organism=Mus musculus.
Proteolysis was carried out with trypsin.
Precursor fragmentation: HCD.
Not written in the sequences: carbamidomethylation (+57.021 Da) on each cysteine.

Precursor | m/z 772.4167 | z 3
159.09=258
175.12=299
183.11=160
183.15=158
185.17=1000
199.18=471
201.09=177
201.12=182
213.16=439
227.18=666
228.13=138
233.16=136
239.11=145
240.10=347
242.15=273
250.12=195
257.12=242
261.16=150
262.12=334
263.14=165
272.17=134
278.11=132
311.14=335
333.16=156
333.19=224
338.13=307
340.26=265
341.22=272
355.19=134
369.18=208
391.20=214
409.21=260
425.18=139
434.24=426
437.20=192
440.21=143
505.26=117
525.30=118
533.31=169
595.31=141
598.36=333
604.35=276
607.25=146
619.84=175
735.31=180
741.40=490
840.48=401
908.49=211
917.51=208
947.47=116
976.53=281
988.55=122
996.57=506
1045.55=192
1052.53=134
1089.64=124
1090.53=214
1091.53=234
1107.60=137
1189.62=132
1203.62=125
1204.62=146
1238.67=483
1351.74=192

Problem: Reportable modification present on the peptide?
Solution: No reportable modification.

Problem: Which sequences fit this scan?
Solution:
#1 VLQQAFNYLNQGVVHAVTWK (99%)

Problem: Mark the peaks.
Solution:
a2	185.17
y9	996.57
y6	741.40
y11	1238.67
b2	213.16
y3	434.24
y7	840.48
y5	604.35
b3	341.22
immonium W	159.09
y2	333.19
int(NYL)	391.20
y12	1351.74
y11(2+)	619.84
y4	533.31
int(AFN)	333.16
int(FNY)	425.18
y10-NH3	1107.60
b8-NH3	947.47